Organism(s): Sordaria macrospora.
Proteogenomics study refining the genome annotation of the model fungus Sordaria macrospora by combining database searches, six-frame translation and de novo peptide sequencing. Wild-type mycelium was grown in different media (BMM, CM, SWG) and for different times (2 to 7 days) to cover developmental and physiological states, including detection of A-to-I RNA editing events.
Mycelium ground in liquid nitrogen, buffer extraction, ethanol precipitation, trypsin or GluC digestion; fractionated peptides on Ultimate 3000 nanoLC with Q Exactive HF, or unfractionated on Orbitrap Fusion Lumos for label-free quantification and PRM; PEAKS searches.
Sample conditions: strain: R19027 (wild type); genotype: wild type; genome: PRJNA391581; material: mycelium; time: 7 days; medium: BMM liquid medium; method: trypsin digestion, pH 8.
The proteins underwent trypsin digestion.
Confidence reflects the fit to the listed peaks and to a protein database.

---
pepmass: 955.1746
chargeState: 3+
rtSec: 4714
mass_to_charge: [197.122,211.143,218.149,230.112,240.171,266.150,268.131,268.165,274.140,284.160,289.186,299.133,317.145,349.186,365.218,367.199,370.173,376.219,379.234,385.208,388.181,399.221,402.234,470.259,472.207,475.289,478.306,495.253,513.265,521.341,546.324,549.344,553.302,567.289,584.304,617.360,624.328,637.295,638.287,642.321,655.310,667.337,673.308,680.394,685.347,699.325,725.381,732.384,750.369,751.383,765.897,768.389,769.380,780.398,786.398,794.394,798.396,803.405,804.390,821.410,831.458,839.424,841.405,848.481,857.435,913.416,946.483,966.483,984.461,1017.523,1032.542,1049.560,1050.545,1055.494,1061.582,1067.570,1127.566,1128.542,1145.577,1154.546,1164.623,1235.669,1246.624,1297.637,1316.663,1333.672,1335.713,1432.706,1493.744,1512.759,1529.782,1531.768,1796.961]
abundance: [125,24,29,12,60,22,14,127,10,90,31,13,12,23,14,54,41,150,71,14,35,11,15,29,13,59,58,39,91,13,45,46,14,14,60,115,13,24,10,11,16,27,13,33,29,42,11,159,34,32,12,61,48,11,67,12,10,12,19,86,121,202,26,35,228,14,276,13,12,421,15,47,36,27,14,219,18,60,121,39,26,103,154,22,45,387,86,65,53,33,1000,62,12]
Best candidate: TATNPSTLAPLPAVPVSTQADVDAAVSAAK
Conf.: 99%
Competing matches: n/a
Modified residues: none | Formula: C124H207N33O44 | Calculated mass: 2862.4975 Da | Matched intensity: 79% | Backbone bonds with an ion: 23 of 29 | Protein: aldehyde dehydrogenase (NAD(+)) (SMACR_07270, A0A8S8ZUA3) | Protein's organism: Sordaria macrospora
Peak annotations: 218.149 y2 | 289.186 y3 | 376.219 y4 | 475.289 y5 | 546.324 y6 | 617.360 y7 | 732.384 y8 | 831.458 y9 | 946.483 y10 | 1017.523 y11 | 1145.577 y12 | 1246.624 y13 | 1333.672 y14 | 667.337 y14++ | 1432.706 y15 | 1529.782 y16 | 1796.961 y19 | 274.140 b3 | 388.181 b4 | 673.308 b7 | 786.398 b8 | 857.435 b9 | 1067.570 b11 | 1164.623 b12 | 1235.669 b13 | 1127.566 y12-H2O | 1128.542 y12-NH3 | 1512.759 y16-NH3 | 370.173 b4-H2O | 655.310 b7-H2O | 768.389 b8-H2O | 769.380 b8-NH3 | 839.424 b9-H2O | 1049.560 b11-H2O | 1050.545 b11-NH3 | 211.143 internal-PL | 230.112 internal-TQ | 266.150 internal-PVS-H2O | 268.165 internal-PAV | 284.160 internal-PVS | 299.133 internal-NPS | 317.145 internal-STQ | 365.218 internal-PAVP | 379.234 internal-APLP | 385.208 internal-PVST | 399.221 internal-PSTL | 470.259 internal-PSTLA | 513.265 internal-PVSTQ | 584.304 internal-PVSTQA